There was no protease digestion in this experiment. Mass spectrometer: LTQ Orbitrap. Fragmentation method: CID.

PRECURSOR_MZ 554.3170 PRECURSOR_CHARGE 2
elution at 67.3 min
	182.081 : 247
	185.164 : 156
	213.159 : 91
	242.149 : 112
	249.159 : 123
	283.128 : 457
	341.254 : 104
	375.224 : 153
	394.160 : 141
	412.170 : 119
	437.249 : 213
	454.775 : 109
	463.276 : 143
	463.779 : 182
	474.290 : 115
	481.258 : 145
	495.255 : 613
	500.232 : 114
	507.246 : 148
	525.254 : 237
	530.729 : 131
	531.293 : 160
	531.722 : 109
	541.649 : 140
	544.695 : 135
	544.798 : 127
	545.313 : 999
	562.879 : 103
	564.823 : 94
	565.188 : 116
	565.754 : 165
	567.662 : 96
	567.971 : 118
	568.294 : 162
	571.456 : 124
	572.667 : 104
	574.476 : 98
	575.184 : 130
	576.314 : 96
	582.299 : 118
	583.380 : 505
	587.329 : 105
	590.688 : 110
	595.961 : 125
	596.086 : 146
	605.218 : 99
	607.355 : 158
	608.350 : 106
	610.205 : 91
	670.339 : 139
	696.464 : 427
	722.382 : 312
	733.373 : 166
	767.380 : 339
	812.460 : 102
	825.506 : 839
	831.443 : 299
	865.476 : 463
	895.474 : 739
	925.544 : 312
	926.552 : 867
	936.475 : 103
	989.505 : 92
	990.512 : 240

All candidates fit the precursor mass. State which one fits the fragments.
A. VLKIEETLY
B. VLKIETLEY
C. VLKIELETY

VLKIELETY, option C. Matched b and y fragment ions: 9 for A, 9 for B and 13 for C.

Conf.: near certain, 99%
Assigned peaks:
* 182.08 = y1
* 185.16 = a2
* 213.16 = b2
* 283.13 = y2
* 341.25 = b3
* 394.16 = y3-H2O
* 412.17 = y3
* 454.78 = b8-H2O²⁺
* 463.78 = b8²⁺
* 507.25 = y4-H2O
* 525.25 = y4
* 545.31 = precursor-H2O²⁺
* 583.38 = b5
* 696.46 = b6
* 767.38 = y6
* 825.51 = b7
* 895.47 = y7
* 926.55 = b8
Another precursor seems to contribute: GLDVDGIYRV (2+, m/z 553.80): y3 437.25, b5 500.23, y5 607.36, b7 670.34, y6 722.38, y8 936.48, b9 989.51